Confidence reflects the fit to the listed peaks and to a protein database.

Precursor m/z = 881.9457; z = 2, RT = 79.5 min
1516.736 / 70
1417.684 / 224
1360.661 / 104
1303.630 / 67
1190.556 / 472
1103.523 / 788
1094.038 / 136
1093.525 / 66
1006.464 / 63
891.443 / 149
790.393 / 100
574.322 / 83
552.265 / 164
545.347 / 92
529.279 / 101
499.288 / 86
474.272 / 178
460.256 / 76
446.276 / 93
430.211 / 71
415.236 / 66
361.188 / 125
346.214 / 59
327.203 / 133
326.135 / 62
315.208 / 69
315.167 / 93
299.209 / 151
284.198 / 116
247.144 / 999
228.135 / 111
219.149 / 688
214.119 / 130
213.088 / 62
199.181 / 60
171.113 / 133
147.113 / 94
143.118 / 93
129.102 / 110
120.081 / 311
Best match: VFVGGLSPDTSEE[Carbamidomethyl]QIK [tentative, 50%] / VFVGGLSPDTSE[Carbamidomethyl]EQIK [speculative, 20%] / anything else [speculative, 30%]
Precursor neutral mass: 1761.877 Da
Fragment matches (top candidate):
1516.736 / 70 n/a
1417.684 / 224 y_13
1360.661 / 104 y_12
1303.630 / 67 y_11
1190.556 / 472 y_10
1103.523 / 788 y_9
1094.038 / 136 n/a
1093.525 / 66 n/a
1006.464 / 63 y_8
891.443 / 149 y_7
790.393 / 100 y_6
574.322 / 83 y_4
552.265 / 164 y_9++
545.347 / 92 n/a
529.279 / 101 n/a
499.288 / 86 n/a
474.272 / 178 n/a
460.256 / 76 b_5
446.276 / 93 n/a
430.211 / 71 n/a
415.236 / 66 n/a
361.188 / 125 internal-FVGG
346.214 / 59 b_3
327.203 / 133 internal-VGGL
326.135 / 62 n/a
315.208 / 69 n/a
315.167 / 93 internal-GGLS
299.209 / 151 n/a
284.198 / 116 n/a
247.144 / 999 b_2
228.135 / 111 internal-GGL
219.149 / 688 a_2
214.119 / 130 internal-VGG
213.088 / 62 internal-PD
199.181 / 60 n/a
171.113 / 133 internal-GL
147.113 / 94 y_1
143.118 / 93 internal-GL-CO
129.102 / 110 y_1-H2O
120.081 / 311 Imm-F

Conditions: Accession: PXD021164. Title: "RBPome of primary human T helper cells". Organism of origin: Homo sapiens. Sample conditions: material: CD4+ T helper cells (TH0 culture); treatment: UV crosslinking; extract: oligo-dT RNA interactome capture eluate, RNase treated. Digestion was done with trypsin. Setup: Q Exactive HF, HCD.